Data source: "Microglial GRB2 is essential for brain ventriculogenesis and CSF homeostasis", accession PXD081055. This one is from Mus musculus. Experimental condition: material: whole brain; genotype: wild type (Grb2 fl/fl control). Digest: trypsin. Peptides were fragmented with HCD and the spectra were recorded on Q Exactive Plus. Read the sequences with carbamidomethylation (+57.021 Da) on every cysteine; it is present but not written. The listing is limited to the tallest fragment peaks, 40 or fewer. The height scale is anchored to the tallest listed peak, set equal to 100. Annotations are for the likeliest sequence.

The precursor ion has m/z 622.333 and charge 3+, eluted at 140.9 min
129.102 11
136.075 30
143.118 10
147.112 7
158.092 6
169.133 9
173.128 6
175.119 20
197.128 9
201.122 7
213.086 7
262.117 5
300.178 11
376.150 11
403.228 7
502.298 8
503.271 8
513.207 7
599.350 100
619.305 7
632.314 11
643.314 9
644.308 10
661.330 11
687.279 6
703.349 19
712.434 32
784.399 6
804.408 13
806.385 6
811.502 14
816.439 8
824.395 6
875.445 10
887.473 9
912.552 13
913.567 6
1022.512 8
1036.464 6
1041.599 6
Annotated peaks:
- imm. Y, 136.075
- y1-NH3, 158.092
- PV-CO internal, 169.133
- TV-CO internal, 173.128
- y1, 175.119
- PV internal, 197.128
- TV internal, 201.122
- y5++, 300.178
- y3, 403.228
- y4, 502.298
- y5, 599.350
- b6-H2O, 643.314
- b6-NH3, 644.308
- b6, 661.330
- y6, 712.434
- b7-H2O, 806.385
- y7, 811.502
- b7, 824.395
- y8, 912.552
- b9-H2O, 1036.464
- y9, 1041.599
Possible peptides:
* QNASFLYETVLPVVER	99%
Formula: C85H133N21O26
Residues whose order the peaks leave open: Q1-L6, V14-E15